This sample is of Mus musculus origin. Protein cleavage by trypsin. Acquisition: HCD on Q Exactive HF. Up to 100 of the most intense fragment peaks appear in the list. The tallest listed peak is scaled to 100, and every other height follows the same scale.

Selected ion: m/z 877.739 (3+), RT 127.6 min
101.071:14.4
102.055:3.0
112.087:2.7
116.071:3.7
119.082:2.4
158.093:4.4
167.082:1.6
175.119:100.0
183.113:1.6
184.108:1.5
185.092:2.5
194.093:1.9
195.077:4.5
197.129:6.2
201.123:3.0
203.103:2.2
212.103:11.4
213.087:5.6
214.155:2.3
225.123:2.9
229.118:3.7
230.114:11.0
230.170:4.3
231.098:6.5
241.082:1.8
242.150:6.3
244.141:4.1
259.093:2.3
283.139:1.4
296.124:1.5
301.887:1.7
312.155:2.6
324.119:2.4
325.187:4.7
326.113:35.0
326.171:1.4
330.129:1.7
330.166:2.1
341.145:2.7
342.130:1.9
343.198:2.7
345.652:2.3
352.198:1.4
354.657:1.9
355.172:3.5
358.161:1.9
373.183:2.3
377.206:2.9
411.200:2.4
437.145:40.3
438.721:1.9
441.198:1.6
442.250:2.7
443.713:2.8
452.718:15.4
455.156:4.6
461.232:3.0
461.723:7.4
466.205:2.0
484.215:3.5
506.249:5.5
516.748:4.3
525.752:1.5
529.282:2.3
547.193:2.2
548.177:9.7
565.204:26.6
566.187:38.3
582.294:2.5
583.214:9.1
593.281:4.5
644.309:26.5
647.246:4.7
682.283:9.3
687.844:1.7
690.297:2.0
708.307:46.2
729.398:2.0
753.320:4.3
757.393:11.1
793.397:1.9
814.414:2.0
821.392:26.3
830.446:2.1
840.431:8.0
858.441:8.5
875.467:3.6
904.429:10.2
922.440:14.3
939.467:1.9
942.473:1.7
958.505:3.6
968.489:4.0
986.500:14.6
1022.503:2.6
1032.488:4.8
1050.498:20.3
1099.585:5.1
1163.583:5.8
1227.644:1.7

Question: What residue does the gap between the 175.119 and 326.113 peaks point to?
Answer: Here the gap is 150.994, a match for cysteine (C) with trioxidation with its residue mass of 150.994.

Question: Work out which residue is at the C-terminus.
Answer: Arginine (R).

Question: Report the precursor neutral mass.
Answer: 2630.195 Da; that is (m/z − 1.00728) times 3.

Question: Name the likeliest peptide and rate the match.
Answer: [TMT6plex]-M[Oxidation]ESDLTQLQTEVEEAVQEC[Trioxidation]R (prob. 90%)

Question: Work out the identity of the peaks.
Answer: {"imm. Q": 101.071, "imm. E": 102.055, "imm. R-NH3": 112.087, "y1-NH3": 158.093, "y1": 175.119, "internal DL-CO": 201.123, "internal TE-CO": 203.103, "internal TQ-H2O": 212.103, "internal TE-H2O": 213.087, "internal QL-CO": 214.155, "internal DL": 229.118, "internal TQ": 230.114, "whole tag": 230.170, "internal TE": 231.098, "internal EE-H2O": 241.082, "internal QL": 242.150, "internal EE": 259.093, "internal DLT-H2O": 312.155, "internal LTQ-H2O": 325.187, "y2": 326.113, "internal EEA": 330.129, "internal DLT": 330.166, "internal LTQ": 343.198, "internal EVE": 358.161, "b1": 377.206, "y3-H2O": 437.145, "b2-CH4SO": 442.250, "y3": 455.156, "b2": 506.249, "b3-CH4SO": 529.282, "y4-H2O": 565.204, "y4-NH3": 566.187, "y4": 583.214, "b3": 593.281, "b4-CH4SO": 644.309, "y5": 682.283, "b4-H2O": 690.297, "b4": 708.307, "y6": 753.320, "b5-CH4SO": 757.393, "a5": 793.397, "b5": 821.392, "b6-CH4SO": 858.441, "b6-H2O": 904.429, "b6": 922.440, "b7-CH4SO": 986.500, "a7": 1022.503, "b7-H2O": 1032.488, "b7": 1050.498, "b8-CH4SO": 1099.585, "b8": 1163.583, "b9-CH4SO": 1227.644}